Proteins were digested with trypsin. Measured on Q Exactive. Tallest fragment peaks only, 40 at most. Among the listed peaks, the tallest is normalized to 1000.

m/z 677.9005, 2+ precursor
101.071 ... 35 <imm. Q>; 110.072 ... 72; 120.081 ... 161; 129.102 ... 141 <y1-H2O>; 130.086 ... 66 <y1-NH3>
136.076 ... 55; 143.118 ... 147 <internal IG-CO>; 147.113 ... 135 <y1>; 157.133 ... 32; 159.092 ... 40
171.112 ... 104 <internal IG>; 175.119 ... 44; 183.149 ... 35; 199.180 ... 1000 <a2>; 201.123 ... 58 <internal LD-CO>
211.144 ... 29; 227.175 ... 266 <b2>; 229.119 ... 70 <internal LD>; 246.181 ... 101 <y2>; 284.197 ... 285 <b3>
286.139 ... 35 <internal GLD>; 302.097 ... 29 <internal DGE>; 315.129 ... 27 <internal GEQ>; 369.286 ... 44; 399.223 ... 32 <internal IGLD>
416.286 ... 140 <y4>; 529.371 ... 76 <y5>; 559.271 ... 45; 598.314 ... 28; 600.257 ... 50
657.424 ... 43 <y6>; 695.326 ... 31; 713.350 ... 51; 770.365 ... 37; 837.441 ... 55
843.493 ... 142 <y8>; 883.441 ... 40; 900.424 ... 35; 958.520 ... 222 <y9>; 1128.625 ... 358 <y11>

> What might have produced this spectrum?
LIGLDGEQLGIVK (almost certain, 99%)

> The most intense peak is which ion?
The m/z 199.180 peak is a2, meaning the first 2 residues (LI), charge 1+, minus CO.

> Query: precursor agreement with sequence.
By calculation the m/z is 677.9007, which means an error of -0.2 ppm.

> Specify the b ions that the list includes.
b2 and b3.

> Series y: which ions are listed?
y1, y2, y4, y5, y6, y8, y9 and y11.